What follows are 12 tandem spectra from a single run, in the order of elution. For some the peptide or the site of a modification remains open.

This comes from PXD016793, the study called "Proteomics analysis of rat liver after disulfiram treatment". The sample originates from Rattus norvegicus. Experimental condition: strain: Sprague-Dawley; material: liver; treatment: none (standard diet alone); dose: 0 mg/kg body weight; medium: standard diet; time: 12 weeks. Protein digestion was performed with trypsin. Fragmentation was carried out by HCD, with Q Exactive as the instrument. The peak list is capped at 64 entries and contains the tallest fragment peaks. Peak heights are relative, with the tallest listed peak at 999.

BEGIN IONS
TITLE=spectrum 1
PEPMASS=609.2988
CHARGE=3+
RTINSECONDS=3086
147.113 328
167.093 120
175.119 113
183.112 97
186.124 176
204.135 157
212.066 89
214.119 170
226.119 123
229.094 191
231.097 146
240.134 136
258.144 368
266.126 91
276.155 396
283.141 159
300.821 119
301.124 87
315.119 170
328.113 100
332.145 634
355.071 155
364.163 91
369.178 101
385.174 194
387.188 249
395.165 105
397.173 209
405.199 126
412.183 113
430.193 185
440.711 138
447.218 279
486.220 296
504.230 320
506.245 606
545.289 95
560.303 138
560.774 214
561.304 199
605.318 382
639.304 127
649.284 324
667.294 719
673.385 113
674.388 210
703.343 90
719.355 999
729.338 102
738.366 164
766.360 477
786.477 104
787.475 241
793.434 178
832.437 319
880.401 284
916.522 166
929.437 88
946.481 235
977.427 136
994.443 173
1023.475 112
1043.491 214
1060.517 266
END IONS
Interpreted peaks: y6+ = 719.355 | b5+ = 667.294 | b2+ = 332.145 | y4+ = 506.245 | b6+ = 766.360 | y2+ = 276.155 | y5+ = 605.318 | y2-H2O+ = 258.144 | y1+ = 147.113 | b5-H2O+ = 649.284 | b4+ = 504.230 | y7+ = 832.437 | b4-H2O+ = 486.220 | b7+ = 880.401 | y9+ = 1060.517 | y3-H2O+ = 387.188 | y8+ = 946.481 | y9-NH3+ = 1043.491 | b3-H2O+ = 385.174 | internal NN = 229.094 | internal VN-CO = 186.124 | b8+ = 994.443 | internal VN = 214.119 | a6+ = 738.366 | internal TE = 231.097 | b7++ = 440.711 | b8-NH3+ = 977.427 | y3+ = 405.199 | internal H[Carbamidomethyl]A = 266.126 | y12-H2O++ = 703.343
Call: HH[Carbamidomethyl]ATYVNNLNVTEEK
Confidence in the match: tentative, 40%
Lower-ranked matches: H[Carbamidomethyl]HATYVNNLNVTEEK [doubtful, 30%]
Localization is not certain.

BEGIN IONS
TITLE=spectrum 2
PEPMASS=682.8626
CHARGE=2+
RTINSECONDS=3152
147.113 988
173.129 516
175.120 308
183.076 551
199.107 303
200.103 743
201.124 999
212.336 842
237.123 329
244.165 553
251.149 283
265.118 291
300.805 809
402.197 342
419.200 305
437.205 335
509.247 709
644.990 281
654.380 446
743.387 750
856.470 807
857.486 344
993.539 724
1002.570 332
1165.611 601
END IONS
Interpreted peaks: y1+ = 147.113 | y8+ = 856.470 | y7+ = 743.387 | b2+ = 200.103 | y9+ = 993.539 | b5+ = 509.247 | y11+ = 1165.611 | b2-NH3+ = 183.076 | y4+ = 402.197 | internal HI = 251.149
Call: AQTAHIVLED[Dehydrated]GTK
Confidence in the match: tentative, 55%
Lower-ranked matches: AQTAHIVLEDGT[Dehydrated]K [doubtful, 30%]
Localization is not certain.

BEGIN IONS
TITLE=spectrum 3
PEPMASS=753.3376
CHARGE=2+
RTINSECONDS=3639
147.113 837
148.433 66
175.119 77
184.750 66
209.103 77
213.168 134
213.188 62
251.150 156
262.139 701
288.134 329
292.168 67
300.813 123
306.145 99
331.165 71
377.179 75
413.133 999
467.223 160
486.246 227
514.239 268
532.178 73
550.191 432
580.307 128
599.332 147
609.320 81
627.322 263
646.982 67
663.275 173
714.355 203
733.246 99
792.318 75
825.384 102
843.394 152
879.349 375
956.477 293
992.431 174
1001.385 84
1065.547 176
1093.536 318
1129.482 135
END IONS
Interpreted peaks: y3+ = 413.133 | y1+ = 147.113 | y2+ = 262.139 | y4+ = 550.191 | y7+ = 879.349 | b3-H2O+ = 288.134 | b10+ = 1093.536 | b9+ = 956.477 | b5+ = 514.239 | b6+ = 627.322 | a5+ = 486.246 | b7+ = 714.355 | a10+ = 1065.547 | y8+ = 992.431 | y5+ = 663.275 | internal HLSE = 467.223 | internal HL = 251.150 | b8+ = 843.394 | a6+ = 599.332 | y9+ = 1129.482 | b8-H2O+ = 825.384 | b3+ = 306.145 | b6-H2O+ = 609.320 | internal AH = 209.103 | b4+ = 377.179 | y6+ = 792.318 | y4-H2O+ = 532.178
Call: GTFAHLSELHC[Trioxidation]DK
Confidence in the match: fairly confident, 90%
Precursor mass error: -0.7 ppm; Intensity explained: 87%

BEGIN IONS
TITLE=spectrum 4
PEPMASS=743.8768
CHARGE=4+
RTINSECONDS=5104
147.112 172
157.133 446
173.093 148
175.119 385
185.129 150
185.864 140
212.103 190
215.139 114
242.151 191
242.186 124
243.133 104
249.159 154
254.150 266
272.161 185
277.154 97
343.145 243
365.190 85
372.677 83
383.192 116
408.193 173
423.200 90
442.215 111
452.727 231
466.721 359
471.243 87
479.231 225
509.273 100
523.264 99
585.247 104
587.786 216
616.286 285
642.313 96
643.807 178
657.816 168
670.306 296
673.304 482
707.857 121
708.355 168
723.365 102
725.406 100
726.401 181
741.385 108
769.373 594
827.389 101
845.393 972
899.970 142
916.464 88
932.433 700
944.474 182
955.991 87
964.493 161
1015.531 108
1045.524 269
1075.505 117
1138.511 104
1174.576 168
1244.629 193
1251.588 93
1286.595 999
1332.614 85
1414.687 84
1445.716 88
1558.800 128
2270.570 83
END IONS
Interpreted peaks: y12+ = 1286.595 | y8+ = 845.393 | b8+ = 932.433 | b7+ = 769.373 | y6+ = 673.304 | a2+ = 157.133 | b8++ = 466.721 | b6+ = 670.306 | y5+ = 616.286 | b9+ = 1045.524 | internal GTL-H2O = 254.150 | internal PNM = 343.145 | y4+ = 479.231 | b10++ = 587.786 | internal PN = 212.103 | internal GTL = 272.161 | y9+ = 944.474 | y12++ = 643.807 | y3+ = 408.193 | y1+ = 147.112 | b10+ = 1174.576 | y13++ isotope = 708.355 | b12-H2O++ = 657.816 | y18++ = 964.493 | internal YL-CO = 249.159 | b2+ = 185.129 | internal TA = 173.093 | y17++ = 899.970 | b14+ = 1558.800 | internal LK = 242.186 | y13++ = 707.857 | y10+ = 1075.505 | internal TL = 215.139 | internal PNMV = 442.215 | a7+ = 741.385 | internal LE = 243.133 | b13++ = 723.365 | y8-H2O+ = 827.389 | b9++ = 523.264 | internal YL = 277.154 | a6+ = 642.313 | y8++ = 423.200 | b13+ = 1445.716 | y18-NH3++ = 955.991 | b12+ = 1332.614 | y13+ = 1414.687 | y7++ = 372.677
Call: ALND[Dehydrated]HHVYLEGTLLKPNMVTAGHAC[Carbamidomethyl]TK
Confidence in the match: fairly confident, 85%
Precursor mass error: -0.5 ppm; Intensity explained: 82%

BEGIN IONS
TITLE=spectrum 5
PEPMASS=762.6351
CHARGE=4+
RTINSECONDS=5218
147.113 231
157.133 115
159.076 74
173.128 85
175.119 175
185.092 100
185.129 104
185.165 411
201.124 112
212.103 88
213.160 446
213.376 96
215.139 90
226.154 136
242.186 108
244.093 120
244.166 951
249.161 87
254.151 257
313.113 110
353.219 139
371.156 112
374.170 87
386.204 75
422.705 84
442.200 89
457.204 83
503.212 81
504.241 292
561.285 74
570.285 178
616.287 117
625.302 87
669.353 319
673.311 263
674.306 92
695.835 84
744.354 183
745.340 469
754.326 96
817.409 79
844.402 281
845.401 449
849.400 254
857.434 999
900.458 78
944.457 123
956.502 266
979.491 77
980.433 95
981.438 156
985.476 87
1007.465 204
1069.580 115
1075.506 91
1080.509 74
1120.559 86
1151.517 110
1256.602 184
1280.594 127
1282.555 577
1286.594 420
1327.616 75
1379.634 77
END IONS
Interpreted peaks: b6+ = 745.340 | y8+ = 845.401 | y12+ = 1286.594 | b8++ = 504.241 | b7+ = 844.402 | y6+ = 673.311 | y1+ = 147.113 | b8+ = 1007.465 | y7+ = 744.354 | y9+ = 944.457 | y5+ = 616.287 | a2+ = 157.133 | b2+ = 185.129 | y10+ = 1075.506 | b10++ = 625.302 | b9+ = 1120.559 | b12-NH3++ = 695.835 | b7++ = 422.705 | b14++ = 817.409
Call: ALNDHH[Carbamidomethyl]VYLEGTLLKPNMVTAGHAC[Carbamidomethyl]TK
Confidence in the match: doubtful, 35%
Lower-ranked matches: ALNDH[Carbamidomethyl]HVYLEGTLLKPNMVTAGHAC[Carbamidomethyl]TK [doubtful, 35%]; [Carbamidomethyl]-ALNDHHVYLEGTLLKPNMVTAGHAC[Carbamidomethyl]TK [doubtful, 5%]
Localization is not certain.

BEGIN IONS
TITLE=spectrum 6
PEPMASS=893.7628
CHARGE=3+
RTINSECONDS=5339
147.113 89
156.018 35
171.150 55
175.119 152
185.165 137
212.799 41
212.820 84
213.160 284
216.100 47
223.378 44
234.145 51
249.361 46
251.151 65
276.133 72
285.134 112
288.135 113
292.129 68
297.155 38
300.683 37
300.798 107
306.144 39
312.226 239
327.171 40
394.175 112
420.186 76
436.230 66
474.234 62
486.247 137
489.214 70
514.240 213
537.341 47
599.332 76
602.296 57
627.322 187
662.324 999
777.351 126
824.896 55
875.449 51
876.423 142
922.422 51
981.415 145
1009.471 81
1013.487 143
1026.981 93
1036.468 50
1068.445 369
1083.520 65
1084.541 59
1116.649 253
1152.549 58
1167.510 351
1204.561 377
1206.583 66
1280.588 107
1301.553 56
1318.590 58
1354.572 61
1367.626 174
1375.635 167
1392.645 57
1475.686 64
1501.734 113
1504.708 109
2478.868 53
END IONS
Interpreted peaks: y5+ = 662.324 | b5+ = 514.240 | b6+ = 627.322 | y1+ = 175.119 | y8+ = 1013.487 | y7+ = 876.423 | a5+ = 486.247 | y6+ = 777.351 | b3-H2O+ = 288.135 | y16++ = 1026.981 | b17++ = 1009.471 | a6+ = 599.332 | y3+ = 436.230 | y17++ = 1083.520 | b14-H2O++ = 824.896 | b3+ = 306.144
Call: GTFAHLSELH[Carbamidomethyl]C[Carbamidomethyl]DKLHVDPENFR
Confidence in the match: doubtful, 20%
Lower-ranked matches: GTFAHLSELHC[Carbamidomethyl]DK[Carbamidomethyl]LHVDPENFR [doubtful, 15%]
Localization is not certain.

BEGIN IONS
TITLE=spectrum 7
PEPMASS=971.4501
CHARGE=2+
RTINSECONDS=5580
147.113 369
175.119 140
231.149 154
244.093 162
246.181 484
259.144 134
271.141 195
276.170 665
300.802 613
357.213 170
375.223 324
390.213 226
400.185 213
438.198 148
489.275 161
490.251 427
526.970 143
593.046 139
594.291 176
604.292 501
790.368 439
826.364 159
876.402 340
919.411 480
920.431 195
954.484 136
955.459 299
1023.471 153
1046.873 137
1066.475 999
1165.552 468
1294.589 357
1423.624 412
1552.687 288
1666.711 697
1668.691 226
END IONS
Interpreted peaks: y8+ = 1066.475 | y13+ = 1666.711 | b2+ = 276.170 | y5+ = 604.292 | y2+ = 246.181 | y7+ = 919.411 | y9+ = 1165.552 | y6+ = 790.368 | y4+ = 490.251 | y11+ = 1423.624 | y1+ = 147.113 | y10+ = 1294.589 | b7+ = 876.402 | y3+ = 375.223 | y12+ = 1552.687 | b3+ = 390.213 | y3-H2O+ = 357.213 | internal NE = 244.093 | b8+ = 1023.471 | b2-NH3+ = 259.144
Call: FKNEEEVFEWNN[Deamidated]EVK
Confidence in the match: fairly confident, 90%
Lower-ranked matches: FKNEEEVFEWN[Deamidated]NEVK [doubtful, 5%]
Localization is not certain.
Precursor mass error: +3.3 ppm; Intensity explained: 71%

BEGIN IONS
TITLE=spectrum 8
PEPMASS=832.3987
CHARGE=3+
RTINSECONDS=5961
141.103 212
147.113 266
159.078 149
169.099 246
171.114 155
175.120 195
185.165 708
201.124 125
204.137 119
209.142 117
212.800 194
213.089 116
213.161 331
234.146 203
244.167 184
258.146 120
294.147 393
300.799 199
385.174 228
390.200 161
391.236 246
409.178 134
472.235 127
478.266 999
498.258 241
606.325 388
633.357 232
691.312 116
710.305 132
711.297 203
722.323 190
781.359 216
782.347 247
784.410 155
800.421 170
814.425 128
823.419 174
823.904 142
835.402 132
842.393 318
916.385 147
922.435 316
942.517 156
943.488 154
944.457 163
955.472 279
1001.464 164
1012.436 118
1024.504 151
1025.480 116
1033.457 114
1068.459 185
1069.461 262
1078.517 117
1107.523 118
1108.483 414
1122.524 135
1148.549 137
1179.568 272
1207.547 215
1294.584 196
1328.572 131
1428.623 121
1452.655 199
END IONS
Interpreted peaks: a2+ = 185.165 | y2+ = 294.147 | b2+ = 213.161 | y1+ = 147.113 | y11+ = 1069.461 | y8+ = 782.347 | internal PATDL = 498.258 | internal PATD = 385.174 | y7+ = 711.297 | y3+ = 409.178 | y14+ = 1328.572 | y10+ = 1012.436
Call: VIPATDLSEQISTAGTEASGTGN[Deamidated]M[Oxidation]K
Confidence in the match: fairly confident, 90%
Precursor mass error: -0.1 ppm; Intensity explained: 24%

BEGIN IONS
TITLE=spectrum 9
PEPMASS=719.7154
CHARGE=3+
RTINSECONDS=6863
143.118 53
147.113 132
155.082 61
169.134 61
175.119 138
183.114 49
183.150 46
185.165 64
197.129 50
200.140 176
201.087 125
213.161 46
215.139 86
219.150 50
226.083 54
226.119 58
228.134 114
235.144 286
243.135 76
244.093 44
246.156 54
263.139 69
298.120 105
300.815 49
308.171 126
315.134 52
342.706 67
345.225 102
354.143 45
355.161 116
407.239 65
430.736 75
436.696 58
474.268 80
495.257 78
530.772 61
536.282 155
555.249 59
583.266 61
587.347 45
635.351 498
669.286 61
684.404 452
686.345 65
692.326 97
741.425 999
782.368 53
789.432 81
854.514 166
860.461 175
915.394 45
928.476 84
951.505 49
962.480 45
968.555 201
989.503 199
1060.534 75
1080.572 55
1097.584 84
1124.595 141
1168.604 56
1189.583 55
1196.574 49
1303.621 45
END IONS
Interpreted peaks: y7+ = 741.425 | b6+ = 635.351 | y6+ = 684.404 | y9+ = 968.555 | b10+ = 989.503 | internal NL-CO = 200.140 | b9+ = 860.461 | y8+ = 854.514 | b5+ = 536.282 | y1+ = 175.119 | b3+ = 308.171 | internal AE = 201.087 | internal PGAE = 355.161 | internal NL = 228.134 | y3+ = 345.225 | internal LQ[Deamidated]-CO = 215.139 | y10+ = 1097.584 | b8+ = 789.432 | y4+ = 474.268 | b10++ = 495.257 | internal LQ[Deamidated] = 243.135 | b9++ = 430.736 | b11+ = 1060.534 | y6++ = 342.706 | b4+ = 407.239 | internal PG = 155.082 | b11++ = 530.772 | internal VP-CO = 169.134 | internal PGA = 226.119 | b12+ = 1189.583 | y10-NH3+ = 1080.572 | internal EN-H2O = 226.083 | y2+ = 246.156 | a2+ = 143.118 | internal VP = 197.129 | y5+ = 587.347 | b13+ = 1303.621 | internal EN = 244.093
Call: GIHVEVPGAEAENLGPLQ[Deamidated]VAR
Confidence in the match: confident, 99%
Precursor mass error: +0.8 ppm; Intensity explained: 73%

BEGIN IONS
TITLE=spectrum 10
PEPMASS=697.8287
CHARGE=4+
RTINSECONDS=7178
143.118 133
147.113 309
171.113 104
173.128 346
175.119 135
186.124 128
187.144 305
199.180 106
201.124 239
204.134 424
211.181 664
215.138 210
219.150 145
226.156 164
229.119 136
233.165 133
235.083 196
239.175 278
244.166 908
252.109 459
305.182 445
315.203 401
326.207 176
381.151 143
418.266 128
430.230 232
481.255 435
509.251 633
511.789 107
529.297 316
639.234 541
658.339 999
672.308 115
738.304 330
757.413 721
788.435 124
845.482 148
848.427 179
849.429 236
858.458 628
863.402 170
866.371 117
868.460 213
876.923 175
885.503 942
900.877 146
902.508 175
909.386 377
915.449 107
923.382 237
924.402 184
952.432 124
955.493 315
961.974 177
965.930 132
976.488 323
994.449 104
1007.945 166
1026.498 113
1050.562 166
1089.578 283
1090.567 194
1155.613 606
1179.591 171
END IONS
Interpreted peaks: y6+ = 658.339 | y2+ = 244.166 | y7+ = 757.413 | y8+ = 858.458 | b5+ = 639.234 | b2+ = 252.109 | y3+ = 315.203 | b17++ = 909.386 | internal TV-CO = 173.128 | b6+ = 738.304 | y5+ = 529.297 | y1+ = 147.113 | internal LT-CO = 187.144 | internal TV = 201.124 | b8+ = 923.382 | y4+ = 430.230 | internal LT = 215.138 | b2-NH3+ = 235.083 | y19++ = 961.974 | y17++ = 876.923 | b19-NH3++ = 1007.945 | y2-H2O+ = 226.156 | b17-NH3++ = 900.877 | b3+ = 381.151 | internal EV = 229.119 | internal GL-CO = 143.118 | b18++ = 965.930 | b7+ = 866.371 | internal GL = 171.113
Call: NHEEEVQGLEAQIASSGLTVEVDAPK with a calcium ion in place of two protons (+37.947 Da); the site is not settled
Confidence in the match: fairly confident, 90%

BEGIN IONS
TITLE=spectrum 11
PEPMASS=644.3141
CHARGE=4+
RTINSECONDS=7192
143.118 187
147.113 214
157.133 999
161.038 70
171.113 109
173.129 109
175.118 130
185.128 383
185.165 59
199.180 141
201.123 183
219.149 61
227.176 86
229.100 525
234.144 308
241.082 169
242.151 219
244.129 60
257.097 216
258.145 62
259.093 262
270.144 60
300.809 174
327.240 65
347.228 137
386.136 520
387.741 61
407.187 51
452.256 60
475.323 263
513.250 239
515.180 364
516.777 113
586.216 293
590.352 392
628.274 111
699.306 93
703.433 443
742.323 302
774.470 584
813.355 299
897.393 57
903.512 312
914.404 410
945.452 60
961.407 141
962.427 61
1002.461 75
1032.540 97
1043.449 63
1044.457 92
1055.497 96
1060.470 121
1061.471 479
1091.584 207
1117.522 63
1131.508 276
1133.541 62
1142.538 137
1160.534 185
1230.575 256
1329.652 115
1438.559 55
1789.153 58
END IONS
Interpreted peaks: a2+ = 157.133 | y9+ = 1061.471 | y8+ = 914.404 | b2+ = 185.128 | y6+ = 742.323 | y7+ = 813.355 | y4+ = 513.250 | b3+ = 242.151 | y10+ = 1160.534 | y10-H2O+ = 1142.538 | y1+ = 175.118 | y5+ = 628.274 | y9-NH3+ = 1044.457 | y9-H2O+ = 1043.449 | internal GIS = 258.145 | y8-NH3+ = 897.393 | y7++ = 407.187
Call: ALGISPFHEYAEVVFTANDSGH[Carbamidomethyl]R
Confidence in the match: tentative, 40%

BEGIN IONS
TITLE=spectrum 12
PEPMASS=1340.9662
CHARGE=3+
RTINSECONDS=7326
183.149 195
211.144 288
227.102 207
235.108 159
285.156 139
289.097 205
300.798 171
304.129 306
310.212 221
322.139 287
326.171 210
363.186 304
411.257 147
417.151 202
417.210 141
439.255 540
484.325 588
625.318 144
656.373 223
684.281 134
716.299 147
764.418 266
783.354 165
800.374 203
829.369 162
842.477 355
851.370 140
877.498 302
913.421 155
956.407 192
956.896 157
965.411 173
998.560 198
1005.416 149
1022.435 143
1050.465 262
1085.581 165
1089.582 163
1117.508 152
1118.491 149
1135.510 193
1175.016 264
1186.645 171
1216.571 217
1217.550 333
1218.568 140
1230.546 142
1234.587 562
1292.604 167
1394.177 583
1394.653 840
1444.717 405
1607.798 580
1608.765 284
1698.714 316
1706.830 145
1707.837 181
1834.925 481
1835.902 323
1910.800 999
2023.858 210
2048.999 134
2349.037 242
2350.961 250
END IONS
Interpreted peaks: y16+ = 1910.800 | b11+ = 1234.587 | internal PIVE = 439.255 | b13+ = 1444.717 | b11-NH3+ = 1217.550 | y14+ = 1698.714 | b3-H2O+ = 304.129 | y3+ = 363.186 | internal PI = 211.144 | b3+ = 322.139 | y20++ = 1175.016 | y8+ = 1050.465 | y20+ = 2349.037 | internal LVP = 310.212 | b11-H2O+ = 1216.571 | y17+ = 2023.858 | internal VEP = 326.171 | internal EP = 227.102 | internal C[Carbamidomethyl]Q = 289.097 | internal C[Carbamidomethyl]QQ = 417.151 | internal PI-CO = 183.149 | b10+ = 1135.510 | b8+ = 965.411 | y10+ = 1292.604 | b2+ = 235.108 | b10-H2O+ = 1117.508 | b10-NH3+ = 1118.491 | b9-NH3+ = 1005.416 | y5+ = 625.318 | b9+ = 1022.435 | y21-H2O++ = 1230.546 | b4-H2O+ = 417.210 | b7+ = 851.370 | internal NGL = 285.156
Call: YASIC[Carbamidomethyl]QQNGLVPIVEPEVLPDGD[Dehydrated]HDLEHC[Carbamidomethyl]QYVSEK
Confidence in the match: tentative, 40%
Lower-ranked matches: YASIC[Carbamidomethyl]QQNGLVPIVEPEVLPDGDHD[Dehydrated]LEHC[Carbamidomethyl]QYVSEK [tentative, 40%]
Localization is not certain.